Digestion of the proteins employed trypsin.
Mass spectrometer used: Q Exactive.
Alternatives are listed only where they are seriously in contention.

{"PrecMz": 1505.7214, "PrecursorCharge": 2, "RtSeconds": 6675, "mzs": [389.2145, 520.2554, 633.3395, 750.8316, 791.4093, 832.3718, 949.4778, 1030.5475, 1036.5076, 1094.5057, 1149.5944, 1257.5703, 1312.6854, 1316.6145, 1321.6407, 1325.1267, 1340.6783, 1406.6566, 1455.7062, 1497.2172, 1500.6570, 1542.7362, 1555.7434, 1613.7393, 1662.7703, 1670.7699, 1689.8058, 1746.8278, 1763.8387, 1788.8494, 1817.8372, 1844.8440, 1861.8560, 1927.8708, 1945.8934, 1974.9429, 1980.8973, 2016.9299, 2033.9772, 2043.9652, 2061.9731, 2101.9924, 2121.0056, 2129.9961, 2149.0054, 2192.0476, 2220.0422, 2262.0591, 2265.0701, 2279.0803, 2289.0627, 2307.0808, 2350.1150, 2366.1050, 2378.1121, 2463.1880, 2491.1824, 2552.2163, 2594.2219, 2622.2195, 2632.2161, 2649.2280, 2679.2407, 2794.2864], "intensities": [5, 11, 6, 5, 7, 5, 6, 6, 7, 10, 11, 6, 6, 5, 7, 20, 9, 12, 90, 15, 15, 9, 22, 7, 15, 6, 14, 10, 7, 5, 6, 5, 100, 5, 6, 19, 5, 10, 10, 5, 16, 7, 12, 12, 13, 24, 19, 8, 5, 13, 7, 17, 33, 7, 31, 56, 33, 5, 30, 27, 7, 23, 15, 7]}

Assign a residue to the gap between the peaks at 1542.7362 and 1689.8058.
The spacing of 147.0696 matches phenylalanine (F), whose residue mass is 147.0684.

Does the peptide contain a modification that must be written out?
Modifications to report: none.

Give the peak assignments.
* 389.21 = y4
* 520.26 = y5
* 633.34 = y6
* 791.41 = y8
* 949.48 = y10
* 1030.55 = b8
* 1036.51 = y11
* 1149.59 = y12
* 1312.69 = a10
* 1316.61 = y24-NH3++
* 1321.64 = y14
* 1325.13 = y24++
* 1340.68 = b10
* 1406.66 = y25++
* 1455.71 = b11
* 1497.22 = prec-NH3++
* 1542.74 = b12
* 1555.74 = y16
* 1670.77 = y17
* 1689.81 = b13
* 1746.83 = b14
* 1817.84 = y18
* 1844.84 = b15-NH3
* 1861.86 = b15
* 1974.94 = b16
* 1980.90 = y19
* 2033.98 = a17
* 2043.97 = b17-H2O
* 2061.97 = b17
* 2121.01 = a18
* 2149.01 = b18
* 2192.05 = a19
* 2220.04 = b19
* 2265.07 = y21
* 2279.08 = a20
* 2289.06 = b20-H2O
* 2307.08 = b20
* 2350.12 = a21
* 2366.11 = y22
* 2378.11 = b21
* 2463.19 = a22
* 2491.18 = b22
* 2622.22 = b23
* 2632.22 = y24-NH3
* 2649.23 = y24
* 2679.24 = b24
* 2794.29 = y25-H2O

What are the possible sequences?
  VVYPWTQRYFDSFGDLSSASAIMGNAK [99%]